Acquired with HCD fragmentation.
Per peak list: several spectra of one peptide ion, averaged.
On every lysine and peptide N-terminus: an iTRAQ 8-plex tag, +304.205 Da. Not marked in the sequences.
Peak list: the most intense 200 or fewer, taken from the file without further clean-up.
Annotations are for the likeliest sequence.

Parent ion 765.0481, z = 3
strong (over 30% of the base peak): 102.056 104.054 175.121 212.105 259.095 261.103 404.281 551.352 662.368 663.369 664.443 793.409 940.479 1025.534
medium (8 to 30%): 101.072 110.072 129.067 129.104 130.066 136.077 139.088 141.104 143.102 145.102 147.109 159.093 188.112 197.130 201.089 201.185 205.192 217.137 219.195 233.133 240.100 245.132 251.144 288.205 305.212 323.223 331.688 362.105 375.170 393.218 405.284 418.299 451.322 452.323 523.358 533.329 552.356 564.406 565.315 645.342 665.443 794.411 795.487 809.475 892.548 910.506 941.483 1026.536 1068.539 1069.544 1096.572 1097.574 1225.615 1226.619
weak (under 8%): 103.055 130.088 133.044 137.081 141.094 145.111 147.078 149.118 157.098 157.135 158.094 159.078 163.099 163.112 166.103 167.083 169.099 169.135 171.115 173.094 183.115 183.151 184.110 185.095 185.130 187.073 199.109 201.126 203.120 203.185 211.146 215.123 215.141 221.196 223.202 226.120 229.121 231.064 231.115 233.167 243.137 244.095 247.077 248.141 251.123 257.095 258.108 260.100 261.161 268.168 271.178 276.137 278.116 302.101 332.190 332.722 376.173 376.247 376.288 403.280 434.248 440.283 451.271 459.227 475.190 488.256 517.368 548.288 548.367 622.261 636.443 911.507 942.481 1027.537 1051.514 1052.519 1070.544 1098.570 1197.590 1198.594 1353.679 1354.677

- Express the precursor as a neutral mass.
  Using (m/z − 1.00728) × 3, the mass is 2292.122 Da.

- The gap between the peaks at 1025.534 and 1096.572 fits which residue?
  The gap equals 71.038 and corresponds to alanine (A), which has a residue mass of 71.037.

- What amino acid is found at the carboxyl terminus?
  R (arginine).

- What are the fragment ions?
  175.121 y1, 288.205 y2, 451.271 y3, 565.315 y4, 662.368 y5, 331.688 y5++, 793.409 y6, 940.479 y7, 1068.539 y8, 1197.590 y9, 404.281 b1, 551.352 b2, 664.443 b3, 795.487 b4, 910.506 b5, 1025.534 b6, 1096.572 b7, 1225.615 b8, 1353.679 b9, 158.094 y1-NH3, 271.178 y2-NH3, 434.248 y3-NH3, 548.288 y4-NH3, 645.342 y5-NH3, 1051.514 y8-NH3, 376.288 a1, 523.358 a2, 636.443 a3, 159.078 int. DA-CO, 173.094 int. AE-CO, 184.110 int. PN-CO, 187.073 int. DA, 201.089 int. AE, 212.105 int. PN, 217.137 int. IM-CO, 231.064 int. DD, 233.167 int. FI-CO, 240.100 int. EQ-H2O, 245.132 int. IM, 247.077 int. MD, 248.141 int. QF-CO, 258.108 int. EQ, 261.161 int. FI, 276.137 int. QF, 278.116 int. NY, 302.101 int. DDA, 362.105 int. MDD, 375.170 int. PNY, 376.173 int. FMP, 475.190 int. IMDD, 488.256 int. PNYL, 101.072 imm Q, 102.056 imm E, 104.054 imm M, 136.077 imm Y, 305.212 whole tag, 137.081 imm Y isotope, 332.190 y5++ isotope, 405.284 b1 isotope, 552.356 b2 isotope, 663.369 y5 isotope, 665.443 b3 isotope, 794.411 y6 isotope, 911.507 b5 isotope, 941.483 y7 isotope, 942.481 y7 2nd isotope, 1026.536 b6 isotope, 1027.537 b6 2nd isotope, 1052.519 y8-NH3 isotope, 1069.544 y8 isotope, 1070.544 y8 2nd isotope, 1097.574 b7 isotope, 1098.570 b7 2nd isotope, 1198.594 y9 isotope, 1226.619 b8 isotope, 1354.677 b9 isotope

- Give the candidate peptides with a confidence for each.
  VFIMDDAEQFMPNYLR (99%)